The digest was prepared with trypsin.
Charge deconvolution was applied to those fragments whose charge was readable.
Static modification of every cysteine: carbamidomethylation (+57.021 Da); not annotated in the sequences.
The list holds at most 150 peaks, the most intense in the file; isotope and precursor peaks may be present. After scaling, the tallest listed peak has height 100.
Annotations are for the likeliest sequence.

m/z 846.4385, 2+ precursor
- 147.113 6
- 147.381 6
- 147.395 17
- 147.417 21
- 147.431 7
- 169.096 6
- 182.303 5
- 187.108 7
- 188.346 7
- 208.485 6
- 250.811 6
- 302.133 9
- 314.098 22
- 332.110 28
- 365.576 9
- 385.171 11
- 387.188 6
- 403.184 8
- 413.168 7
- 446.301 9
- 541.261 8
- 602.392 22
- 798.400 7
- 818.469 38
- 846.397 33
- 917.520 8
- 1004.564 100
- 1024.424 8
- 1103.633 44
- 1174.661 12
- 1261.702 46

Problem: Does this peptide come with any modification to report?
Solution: Yes, specifically deamidation on N11.

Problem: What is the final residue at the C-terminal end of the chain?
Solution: Lysine, symbol K.

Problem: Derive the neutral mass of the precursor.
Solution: 1690.862 Da, i.e. (m/z − 1.00728) × 2.

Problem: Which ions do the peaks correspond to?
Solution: 147.113: y1; 169.096: internal VS-H2O; 187.108: internal VS; 302.133: internal SDV; 314.098: b3-H2O; 332.110: b3; 403.184: internal SVTN[+0.9840]; 413.168: b4-H2O; 446.301: y4; 602.392: y6; 818.469: y8; 917.520: y9; 1004.564: y10; 1103.633: y11; 1174.661: y12; 1261.702: y13

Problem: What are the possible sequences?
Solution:
1) ESDVSAVSVTN[+0.9840]GVSVIK - 98%